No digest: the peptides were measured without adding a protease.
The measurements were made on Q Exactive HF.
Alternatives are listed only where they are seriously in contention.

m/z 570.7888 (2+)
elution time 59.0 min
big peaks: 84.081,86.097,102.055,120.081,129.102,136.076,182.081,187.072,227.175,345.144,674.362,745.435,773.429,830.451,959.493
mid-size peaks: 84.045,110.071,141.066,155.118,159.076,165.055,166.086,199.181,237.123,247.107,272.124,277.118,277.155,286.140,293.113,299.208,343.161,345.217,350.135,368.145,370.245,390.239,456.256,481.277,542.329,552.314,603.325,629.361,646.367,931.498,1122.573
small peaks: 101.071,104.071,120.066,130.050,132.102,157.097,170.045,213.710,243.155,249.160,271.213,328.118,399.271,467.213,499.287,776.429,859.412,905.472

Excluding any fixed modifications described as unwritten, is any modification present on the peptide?
Negative.

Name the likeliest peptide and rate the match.
1) RALDFAVGEY | very strong

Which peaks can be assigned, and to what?
y1 182.081 | y3 368.145 | y4 467.213 | b4 456.256 | b5 603.325 | b6 674.362 | b7 773.429 | b8 830.451 | b9 959.493 | y2-H2O 293.113 | y3-H2O 350.135 | a6 646.367 | a7 745.435 | a9 931.498 | VG-CO internal 129.102 | VG internal 157.097 | GE-CO internal 159.076 | GE internal 187.072 | VGE internal 286.140 | immonium E-H2O 84.045 | immonium L/I 86.097 | immonium E 102.055 | immonium F 120.081 | immonium Y 136.076

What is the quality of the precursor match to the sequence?
That is an error of +1.7 ppm, since the calculated m/z is 570.7878.

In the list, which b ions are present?
b4, b5, b6, b7, b8 and b9.